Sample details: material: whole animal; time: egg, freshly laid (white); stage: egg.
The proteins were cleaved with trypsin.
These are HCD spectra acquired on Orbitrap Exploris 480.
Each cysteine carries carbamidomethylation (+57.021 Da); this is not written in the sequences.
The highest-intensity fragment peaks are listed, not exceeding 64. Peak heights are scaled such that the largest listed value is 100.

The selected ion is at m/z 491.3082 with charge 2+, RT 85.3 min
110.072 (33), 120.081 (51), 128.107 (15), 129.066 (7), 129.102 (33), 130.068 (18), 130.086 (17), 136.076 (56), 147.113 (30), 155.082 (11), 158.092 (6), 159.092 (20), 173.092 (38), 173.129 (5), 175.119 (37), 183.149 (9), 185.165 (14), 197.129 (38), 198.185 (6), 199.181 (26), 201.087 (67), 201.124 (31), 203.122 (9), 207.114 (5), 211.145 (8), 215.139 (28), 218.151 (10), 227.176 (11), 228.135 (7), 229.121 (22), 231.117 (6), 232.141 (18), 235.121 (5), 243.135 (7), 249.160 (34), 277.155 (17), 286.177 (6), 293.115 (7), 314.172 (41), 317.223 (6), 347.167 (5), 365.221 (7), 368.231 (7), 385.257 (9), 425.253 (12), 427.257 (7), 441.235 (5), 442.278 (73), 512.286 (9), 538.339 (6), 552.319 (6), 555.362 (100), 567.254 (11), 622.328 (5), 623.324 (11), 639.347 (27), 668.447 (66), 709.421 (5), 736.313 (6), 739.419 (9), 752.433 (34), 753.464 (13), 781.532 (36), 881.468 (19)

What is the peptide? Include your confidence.
AEIILGPIR, 99%

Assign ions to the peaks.
158.092 [y1-NH3+], 173.092 [a2+], 175.119 [y1+], 201.087 [b2+], 286.177 [a3+], 314.172 [b3+], 368.231 [y3-NH3+], 385.257 [y3+], 425.253 [y4-NH3+], 427.257 [b4+], 442.278 [y4+], 538.339 [y5-NH3+], 555.362 [y5+], 668.447 [y6+], 781.532 [y7+]
Apparently also in the isolation window: VEISTYLR, 2+, precursor 490.77. Ions: 229.121 [b2+], 552.319 [y4+], 639.347 [y5+], 752.433 [y6+], 881.468 [y7+]